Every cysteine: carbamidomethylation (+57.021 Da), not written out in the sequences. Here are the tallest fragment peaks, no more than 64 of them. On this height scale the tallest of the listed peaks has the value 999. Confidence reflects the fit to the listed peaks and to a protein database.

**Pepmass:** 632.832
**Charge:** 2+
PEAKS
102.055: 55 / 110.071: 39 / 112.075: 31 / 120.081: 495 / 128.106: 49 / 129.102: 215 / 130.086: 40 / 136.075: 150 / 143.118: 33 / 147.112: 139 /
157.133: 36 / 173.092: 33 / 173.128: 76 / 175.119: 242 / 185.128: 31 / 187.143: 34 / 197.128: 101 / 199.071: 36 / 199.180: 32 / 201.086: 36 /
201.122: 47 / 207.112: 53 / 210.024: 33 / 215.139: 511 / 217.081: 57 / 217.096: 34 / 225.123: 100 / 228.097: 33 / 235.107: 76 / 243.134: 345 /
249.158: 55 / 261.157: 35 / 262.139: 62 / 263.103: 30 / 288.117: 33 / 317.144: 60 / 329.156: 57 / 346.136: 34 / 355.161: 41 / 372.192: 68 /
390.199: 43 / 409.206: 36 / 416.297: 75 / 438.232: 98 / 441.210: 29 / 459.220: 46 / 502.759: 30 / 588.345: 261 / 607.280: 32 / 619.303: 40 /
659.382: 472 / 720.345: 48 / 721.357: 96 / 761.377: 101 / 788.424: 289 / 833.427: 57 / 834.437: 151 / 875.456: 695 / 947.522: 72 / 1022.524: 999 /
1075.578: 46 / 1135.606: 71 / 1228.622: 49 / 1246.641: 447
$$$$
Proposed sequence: ELFSEAGDIKR - 65%; ELFSEAGDLKR - 35%
Precursor neutral mass: 1263.649 Da
Peak labels (best match): 102.055 (a1), 120.081 (imm(F)), 173.092 (int(EA-CO)), 175.119 (y1), 199.071 (int(SE-H2O)), 201.086 (int(EA)), 207.112 (int(FS-CO)), 215.139 (a2), 217.081 (int(SE)), 217.096 (int(FS-H2O)), 225.123 (b2-H2O), 235.107 (int(FS)), 243.134 (b2), 261.157 (int(LF)), 288.117 (int(SEA)), 372.192 (b3-H2O), 390.199 (b3), 416.297 (y3), 438.232 (y8++), 459.220 (b4-H2O), 502.759 (y9-H2O++), 588.345 (y5), 659.382 (y6), 788.424 (y7), 875.456 (y8), 1022.524 (y9), 1135.606 (y10)

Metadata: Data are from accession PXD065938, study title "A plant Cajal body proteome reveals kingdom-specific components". Sampled organism(s): Nicotiana benthamiana. Conditions of this sample: material: leaf nuclear fractions and isolated Cajal bodies; extract: fluorescence-activated sorted nuclei and particles, crosslink reversed; method: label-free, Orbitrap Exploris 480, top20 HCD; pooled peak list. Peptides were produced with trypsin as the protease. Where isotope peaks gave a fragment's charge, it was converted to its singly charged m/z.